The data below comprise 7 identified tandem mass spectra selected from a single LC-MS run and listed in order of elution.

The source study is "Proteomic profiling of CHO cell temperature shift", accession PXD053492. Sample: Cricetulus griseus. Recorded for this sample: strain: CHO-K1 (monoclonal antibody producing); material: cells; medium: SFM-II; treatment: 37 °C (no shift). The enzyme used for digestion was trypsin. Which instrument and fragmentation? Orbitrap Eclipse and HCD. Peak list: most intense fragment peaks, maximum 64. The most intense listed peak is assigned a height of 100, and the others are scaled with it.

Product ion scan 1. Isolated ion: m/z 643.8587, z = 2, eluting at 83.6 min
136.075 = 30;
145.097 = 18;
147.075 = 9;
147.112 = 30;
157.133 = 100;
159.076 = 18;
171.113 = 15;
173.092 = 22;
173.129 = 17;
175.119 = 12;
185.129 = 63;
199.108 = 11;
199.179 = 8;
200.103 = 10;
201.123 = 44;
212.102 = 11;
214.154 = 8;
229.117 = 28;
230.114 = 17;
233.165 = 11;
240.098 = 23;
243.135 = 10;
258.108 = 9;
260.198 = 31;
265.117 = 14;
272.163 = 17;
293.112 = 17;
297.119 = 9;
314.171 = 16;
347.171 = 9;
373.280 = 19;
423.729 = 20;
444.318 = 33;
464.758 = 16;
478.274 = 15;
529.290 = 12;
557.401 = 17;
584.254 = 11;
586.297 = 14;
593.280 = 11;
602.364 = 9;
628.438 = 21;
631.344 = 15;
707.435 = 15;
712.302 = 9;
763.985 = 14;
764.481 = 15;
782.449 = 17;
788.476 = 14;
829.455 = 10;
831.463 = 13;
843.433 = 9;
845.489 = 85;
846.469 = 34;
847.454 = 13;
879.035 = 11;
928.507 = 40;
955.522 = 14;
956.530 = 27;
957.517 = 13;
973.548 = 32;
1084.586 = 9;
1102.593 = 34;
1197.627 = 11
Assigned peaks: 147.112 (y1), 157.133 (a2), 185.129 (b2), 230.114 (EQ-CO internal), 240.098 (EQ-H2O internal), 243.135 (LE internal), 258.108 (EQ internal), 260.198 (y2), 314.171 (b3), 373.280 (y3), 444.318 (y4), 557.401 (y5), 628.438 (y6), 712.302 (b7-H2O), 788.476 (y7), 845.489 (y8), 956.530 (y9-NH3), 973.548 (y9), 1084.586 (y10-H2O), 1102.593 (y10)
Peptide call: ALEQGC[Carbamidomethyl]ALALLK
Match probability: 0.99
Error: -2.8 ppm
Backbone bonds with an ion: 10 of 11
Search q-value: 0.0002
Observed mass: 1285.703 Da

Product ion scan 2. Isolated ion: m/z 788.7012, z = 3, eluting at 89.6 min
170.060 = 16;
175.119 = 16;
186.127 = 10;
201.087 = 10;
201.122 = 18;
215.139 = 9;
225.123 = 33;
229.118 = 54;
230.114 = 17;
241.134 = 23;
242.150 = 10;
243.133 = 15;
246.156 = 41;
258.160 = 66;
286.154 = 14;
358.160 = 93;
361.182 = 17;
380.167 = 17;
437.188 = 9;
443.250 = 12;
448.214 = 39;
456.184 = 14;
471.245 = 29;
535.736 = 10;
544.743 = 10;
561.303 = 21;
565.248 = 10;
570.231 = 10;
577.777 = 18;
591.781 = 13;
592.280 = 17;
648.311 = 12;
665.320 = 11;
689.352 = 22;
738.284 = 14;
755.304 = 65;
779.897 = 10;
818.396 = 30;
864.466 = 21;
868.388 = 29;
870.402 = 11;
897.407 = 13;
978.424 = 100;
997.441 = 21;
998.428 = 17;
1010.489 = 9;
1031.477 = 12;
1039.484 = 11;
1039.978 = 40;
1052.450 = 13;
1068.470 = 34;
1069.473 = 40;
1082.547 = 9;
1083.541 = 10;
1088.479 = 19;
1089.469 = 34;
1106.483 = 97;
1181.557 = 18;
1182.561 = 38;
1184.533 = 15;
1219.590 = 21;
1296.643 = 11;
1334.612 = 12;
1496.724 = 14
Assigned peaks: 175.119 (y1), 246.156 (y2), 361.182 (y3), 448.214 (y4), 544.743 (y9-H2O^2+), 561.303 (y5), 689.352 (y6), 818.396 (y7), 978.424 (y8), 1088.479 (y9-H2O), 1089.469 (y9-NH3), 1106.483 (y9), 1219.590 (y10), 1334.612 (y11)
Peptide call: LHC[Carbamidomethyl]APTM[Oxidation]SLDIQC[Carbamidomethyl]EQLSDAR selected as M+3
Match probability: 0.85
Backbone bonds with an ion: 11 of 19
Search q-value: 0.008
Observed mass: 2363.082 Da (M+3 peak)

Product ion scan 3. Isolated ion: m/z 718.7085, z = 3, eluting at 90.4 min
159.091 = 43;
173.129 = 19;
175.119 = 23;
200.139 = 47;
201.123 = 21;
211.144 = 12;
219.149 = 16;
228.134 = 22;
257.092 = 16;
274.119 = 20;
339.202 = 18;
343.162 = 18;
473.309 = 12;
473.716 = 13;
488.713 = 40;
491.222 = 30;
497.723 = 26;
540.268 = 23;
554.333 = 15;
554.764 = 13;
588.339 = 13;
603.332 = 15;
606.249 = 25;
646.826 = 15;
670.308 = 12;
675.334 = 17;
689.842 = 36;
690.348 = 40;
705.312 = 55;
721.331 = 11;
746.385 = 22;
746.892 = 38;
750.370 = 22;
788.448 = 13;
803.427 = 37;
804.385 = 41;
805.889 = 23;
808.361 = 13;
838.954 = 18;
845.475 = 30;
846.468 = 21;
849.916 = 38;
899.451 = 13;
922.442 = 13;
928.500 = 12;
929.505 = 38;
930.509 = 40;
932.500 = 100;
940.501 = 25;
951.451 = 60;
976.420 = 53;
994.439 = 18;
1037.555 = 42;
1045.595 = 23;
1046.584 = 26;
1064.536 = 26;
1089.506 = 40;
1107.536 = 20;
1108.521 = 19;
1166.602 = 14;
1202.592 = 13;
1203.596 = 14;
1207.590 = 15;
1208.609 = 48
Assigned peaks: 175.119 (y1), 339.202 (b4-H2O), 750.370 (y13^2+), 805.889 (y14-NH3^2+), 849.916 (y15^2+), 899.451 (y16^2+), 940.501 (y8), 1037.555 (y9), 1166.602 (y10)
Peptide call: VGVTVAQTTMEPHLLEACVR
Match probability: 0.90
Error: +3.0 ppm
Backbone bonds with an ion: 7 of 19
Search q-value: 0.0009
Observed mass: 2153.104 Da

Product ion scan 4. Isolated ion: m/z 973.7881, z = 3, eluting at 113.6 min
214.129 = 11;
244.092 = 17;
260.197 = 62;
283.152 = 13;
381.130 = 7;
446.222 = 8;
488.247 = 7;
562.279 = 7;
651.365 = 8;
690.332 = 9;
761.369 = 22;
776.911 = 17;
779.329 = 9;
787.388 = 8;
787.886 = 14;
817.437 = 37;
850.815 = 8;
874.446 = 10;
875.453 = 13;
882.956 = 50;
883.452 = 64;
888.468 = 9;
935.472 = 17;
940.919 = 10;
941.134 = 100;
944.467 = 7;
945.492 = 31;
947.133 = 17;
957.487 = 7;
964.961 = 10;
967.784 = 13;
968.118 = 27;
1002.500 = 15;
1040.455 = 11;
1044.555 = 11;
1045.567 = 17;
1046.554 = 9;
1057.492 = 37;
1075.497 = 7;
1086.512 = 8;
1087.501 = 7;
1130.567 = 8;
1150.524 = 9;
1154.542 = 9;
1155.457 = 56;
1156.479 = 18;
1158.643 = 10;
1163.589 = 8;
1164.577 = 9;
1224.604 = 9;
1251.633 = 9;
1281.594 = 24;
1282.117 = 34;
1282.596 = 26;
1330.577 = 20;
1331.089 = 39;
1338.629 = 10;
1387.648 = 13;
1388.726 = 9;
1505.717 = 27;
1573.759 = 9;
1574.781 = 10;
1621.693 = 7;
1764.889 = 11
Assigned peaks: 214.129 (b2), 260.197 (y2), 283.152 (b3-H3PO4), 381.130 (b3), 651.365 (y5), 776.911 (y13^2+), 874.446 (y15-NH3^2+), 882.956 (y15^2+), 883.452 (y15^2+ M+1), 941.134 (prec-H3PO4^3+), 967.784 (prec-H2O^3+), 968.118 (prec-NH3^3+), 1040.455 (b10), 1046.554 (y18^2+), 1057.492 (b11-H3PO4), 1154.542 (b12-H3PO4), 1155.457 (b11), 1251.633 (y10), 1281.594 (b24-H3PO4^2+), 1330.577 (b24^2+), 1331.089 (b24^2+ M+1), 1764.889 (y15)
Peptide call: RGS[Phospho]GDTSSLVDPDTSLSELRDIYDLK
Match probability: 0.85
Error: -4.2 ppm
Backbone bonds with an ion: 9 of 25
Observed mass: 2918.342 Da

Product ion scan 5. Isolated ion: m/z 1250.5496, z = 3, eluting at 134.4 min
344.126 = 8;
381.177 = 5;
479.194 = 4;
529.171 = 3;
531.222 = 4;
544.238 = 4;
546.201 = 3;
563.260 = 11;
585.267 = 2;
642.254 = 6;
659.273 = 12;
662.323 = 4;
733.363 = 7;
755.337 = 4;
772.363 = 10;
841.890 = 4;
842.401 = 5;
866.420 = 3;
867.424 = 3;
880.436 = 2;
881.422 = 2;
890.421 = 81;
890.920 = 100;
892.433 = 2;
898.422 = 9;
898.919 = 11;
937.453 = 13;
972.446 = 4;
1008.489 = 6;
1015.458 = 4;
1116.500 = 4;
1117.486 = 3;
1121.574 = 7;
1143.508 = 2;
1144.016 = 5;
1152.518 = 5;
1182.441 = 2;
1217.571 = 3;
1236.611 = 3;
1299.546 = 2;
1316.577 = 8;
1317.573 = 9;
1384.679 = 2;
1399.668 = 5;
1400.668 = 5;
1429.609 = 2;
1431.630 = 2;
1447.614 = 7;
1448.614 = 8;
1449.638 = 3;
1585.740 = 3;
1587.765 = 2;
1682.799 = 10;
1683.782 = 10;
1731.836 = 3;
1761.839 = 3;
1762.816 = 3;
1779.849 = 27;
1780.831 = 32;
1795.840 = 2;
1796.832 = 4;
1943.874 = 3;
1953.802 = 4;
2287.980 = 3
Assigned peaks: 344.126 (MPD internal), 381.177 (PPGE internal), 529.171 (b5-NH3), 544.238 (PPGEY internal), 546.201 (b5), 563.260 (y5), 642.254 (b6-NH3), 659.273 (b6), 662.323 (y6), 733.363 (y7), 755.337 (b7-NH3), 772.363 (b7), 841.890 (y16^2+), 880.436 (y8), 881.422 (y17-H2O^2+), 890.421 (y17^2+), 890.920 (y17^2+ M+1), 937.453 (y9), 1008.489 (y10), 1015.458 (b10), 1116.500 (b11), 1121.574 (y11), 1236.611 (y12), 1299.546 (b13-NH3), 1316.577 (b13), 1317.573 (b13 M+1), 1399.668 (y13), 1400.668 (y13 M+1), 1429.609 (b14-H2O), 1447.614 (b14), 1448.614 (b14 M+1), 1585.740 (y15), 1682.799 (y16), 1761.839 (y17-H2O), 1762.816 (y17-NH3), 1779.849 (y17)
Peptide call: QADC[Carbamidomethyl]ALLGGETAEMPDM[Oxidation]YPPGEYDLAGFAVGAMER selected as M+1
Match probability: 0.85
Not ruled out: QADC[Carbamidomethyl]ALLGGETAEM[Oxidation]PDMYPPGEYDLAGFAVGAMER selected as M+1 0.10
The doubt is over which residue is modified.
Backbone bonds with an ion: 19 of 34
Observed mass: 3748.627 Da (M+1 peak)

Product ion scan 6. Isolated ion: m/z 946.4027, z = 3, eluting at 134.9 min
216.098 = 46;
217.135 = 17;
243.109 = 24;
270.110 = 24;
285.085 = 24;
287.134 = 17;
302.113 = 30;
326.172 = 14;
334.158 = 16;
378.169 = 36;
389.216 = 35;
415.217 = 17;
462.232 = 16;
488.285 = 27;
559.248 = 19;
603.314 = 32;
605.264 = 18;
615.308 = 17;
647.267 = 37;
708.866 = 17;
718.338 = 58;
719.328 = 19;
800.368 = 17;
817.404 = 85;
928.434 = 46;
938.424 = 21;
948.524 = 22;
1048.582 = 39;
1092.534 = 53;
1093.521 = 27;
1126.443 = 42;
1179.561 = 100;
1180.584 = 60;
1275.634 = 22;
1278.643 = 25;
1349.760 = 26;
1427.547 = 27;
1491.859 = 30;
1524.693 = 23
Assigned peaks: 243.109 (NQ internal), 302.113 (WD internal), 334.158 (FW internal), 389.216 (y3), 488.285 (y4), 603.314 (y5), 718.338 (y6), 800.368 (y7-NH3), 817.404 (y7), 928.434 (y8-NH3), 1092.534 (y9), 1126.443 (b10), 1179.561 (y10), 1278.643 (y11), 1427.547 (b12), 1524.693 (y13)
Peptide call: ETTC[Carbamidomethyl]SDLDGFWDMVSFQVDDVNQK selected as M+1
Match probability: 0.90
Backbone bonds with an ion: 11 of 23
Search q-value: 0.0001
Observed mass: 2836.186 Da (M+1 peak)

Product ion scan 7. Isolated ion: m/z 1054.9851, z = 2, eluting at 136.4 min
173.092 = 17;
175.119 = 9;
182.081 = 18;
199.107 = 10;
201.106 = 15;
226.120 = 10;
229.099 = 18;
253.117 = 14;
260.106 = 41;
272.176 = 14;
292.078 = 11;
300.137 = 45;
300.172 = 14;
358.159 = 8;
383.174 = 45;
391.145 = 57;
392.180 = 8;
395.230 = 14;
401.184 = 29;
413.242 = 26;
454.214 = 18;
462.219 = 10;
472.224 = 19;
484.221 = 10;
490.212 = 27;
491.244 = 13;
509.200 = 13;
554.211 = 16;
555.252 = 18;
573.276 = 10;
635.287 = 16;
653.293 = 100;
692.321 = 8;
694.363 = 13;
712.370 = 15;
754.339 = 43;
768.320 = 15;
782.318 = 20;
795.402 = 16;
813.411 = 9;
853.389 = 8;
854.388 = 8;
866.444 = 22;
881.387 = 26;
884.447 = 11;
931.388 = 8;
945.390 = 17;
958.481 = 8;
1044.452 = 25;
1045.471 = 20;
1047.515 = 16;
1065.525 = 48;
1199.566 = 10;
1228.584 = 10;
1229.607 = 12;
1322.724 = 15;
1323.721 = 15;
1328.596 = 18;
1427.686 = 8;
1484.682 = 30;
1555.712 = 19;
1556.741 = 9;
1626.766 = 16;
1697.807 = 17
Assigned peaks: 182.081 (y1), 253.117 (y2), 260.106 (b2), 300.137 (PMA internal), 391.145 (b3), 392.180 (YDL internal), 401.184 (TPMA internal), 462.219 (a4), 472.224 (PMATA internal), 490.212 (b4), 554.211 (C[Carbamidomethyl]MVY internal), 635.287 (y6-H2O), 653.293 (y6), 754.339 (y7), 853.389 (a7), 854.388 (a7 M+1), 881.387 (b7), 1044.452 (b8), 1047.515 (y10-H2O), 1065.525 (y10), 1228.584 (y11)
Peptide call: VC[Carbamidomethyl]MVYDLYPTLTPMATAY
Match probability: 0.99
Error: -5.3 ppm
Backbone bonds with an ion: 9 of 17
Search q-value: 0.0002
Observed mass: 2107.956 Da